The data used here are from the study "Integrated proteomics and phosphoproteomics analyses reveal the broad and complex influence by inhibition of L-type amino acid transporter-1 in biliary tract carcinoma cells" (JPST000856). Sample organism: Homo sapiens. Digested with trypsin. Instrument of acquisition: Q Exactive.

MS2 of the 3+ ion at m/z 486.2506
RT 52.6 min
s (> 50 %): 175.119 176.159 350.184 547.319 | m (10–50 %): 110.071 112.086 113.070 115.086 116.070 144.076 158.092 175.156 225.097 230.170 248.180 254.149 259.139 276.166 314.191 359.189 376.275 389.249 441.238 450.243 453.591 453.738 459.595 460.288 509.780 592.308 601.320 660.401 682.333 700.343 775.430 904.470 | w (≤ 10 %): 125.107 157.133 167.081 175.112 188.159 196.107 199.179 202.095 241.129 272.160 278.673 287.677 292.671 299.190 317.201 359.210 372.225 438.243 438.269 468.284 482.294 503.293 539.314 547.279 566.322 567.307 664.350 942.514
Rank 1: (+229.16)-S(+79.97)REDLSALTR
Confidence: near certain, 99%
Other contenders: n/a
PTMs: a TMT 6/10/11-plex tag on the N-terminus and phosphorylation on S1; Molecular formula: C54[13C]4H103N17[15N]O23P; Error: +1.0 ppm; Explained intensity: 50%; Cleavages seen: 8 of 9; Protein's organism: Homo sapiens; Precursor neutral mass: 1455.730 Da
Marked peaks: 175.119 y1 | 547.319 y5 | 350.184 b4-H3PO4 2+ | 660.401 y6 | 230.170 whole tag | 158.092 y1-NH3 | 259.139 y2-NH3 | 389.249 y3 | 460.288 y4 | 453.591 precursor-H3PO4 3+ | 112.086 imm(R-NH3) | 450.243 b6-H3PO4 2+ | 276.166 y2 | 254.149 LSA-H2O internal | 775.430 y7 | 904.470 y8 | 292.671 b3-H3PO4 2+ | 372.225 y3-NH3 | 272.160 LSA internal